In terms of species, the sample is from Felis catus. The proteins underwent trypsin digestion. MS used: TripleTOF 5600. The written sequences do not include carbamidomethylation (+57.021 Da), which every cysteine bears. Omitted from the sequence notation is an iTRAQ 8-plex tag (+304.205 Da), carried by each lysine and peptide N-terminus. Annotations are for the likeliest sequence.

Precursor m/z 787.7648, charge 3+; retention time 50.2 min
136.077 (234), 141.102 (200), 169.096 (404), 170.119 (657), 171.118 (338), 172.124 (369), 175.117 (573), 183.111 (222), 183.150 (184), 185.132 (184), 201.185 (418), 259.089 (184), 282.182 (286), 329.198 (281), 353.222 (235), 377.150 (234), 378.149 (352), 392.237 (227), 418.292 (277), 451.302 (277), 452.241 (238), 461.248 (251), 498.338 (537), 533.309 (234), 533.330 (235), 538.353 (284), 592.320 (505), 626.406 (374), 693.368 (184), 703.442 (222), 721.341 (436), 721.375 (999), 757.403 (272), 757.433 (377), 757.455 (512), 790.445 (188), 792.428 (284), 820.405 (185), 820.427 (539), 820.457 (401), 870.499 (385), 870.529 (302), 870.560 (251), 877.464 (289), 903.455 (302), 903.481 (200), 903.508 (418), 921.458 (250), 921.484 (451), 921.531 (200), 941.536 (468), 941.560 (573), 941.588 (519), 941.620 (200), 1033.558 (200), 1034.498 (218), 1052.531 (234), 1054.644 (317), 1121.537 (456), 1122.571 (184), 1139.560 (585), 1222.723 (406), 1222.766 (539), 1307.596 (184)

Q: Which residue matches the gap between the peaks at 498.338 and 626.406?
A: The residue matching the gap of 128.068 is glutamine (Q), residue mass 128.059.

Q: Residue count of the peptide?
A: It contains 19 residues.

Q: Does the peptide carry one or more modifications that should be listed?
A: None to report.

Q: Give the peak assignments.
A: 175.117 = y1, 282.182 = int(PAI), 392.237 = b1, 498.338 = y4, 592.320 = b3, 626.406 = y5, 693.368 = a4, 721.375 = b4, 757.433 = y6, 820.427 = b5, 870.529 = y7, 903.481 = b6-H2O, 921.484 = b6, 941.560 = y8, 1034.498 = b7-H2O, 1052.531 = b7, 1054.644 = y9, 1121.537 = b8-H2O, 1139.560 = b8, 1222.723 = y11

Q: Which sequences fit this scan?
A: SAEEVTMSPAIAIMQPILR, probability 99%

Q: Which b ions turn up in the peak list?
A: b1, b3, b4, b5, b6, b7 and b8.

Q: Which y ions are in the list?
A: y1, y4, y5, y6, y7, y8, y9 and y11.

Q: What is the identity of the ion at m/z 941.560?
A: mz=941.560; ion=y8; description=the last 8 residues (AIMQPILR), charge 1+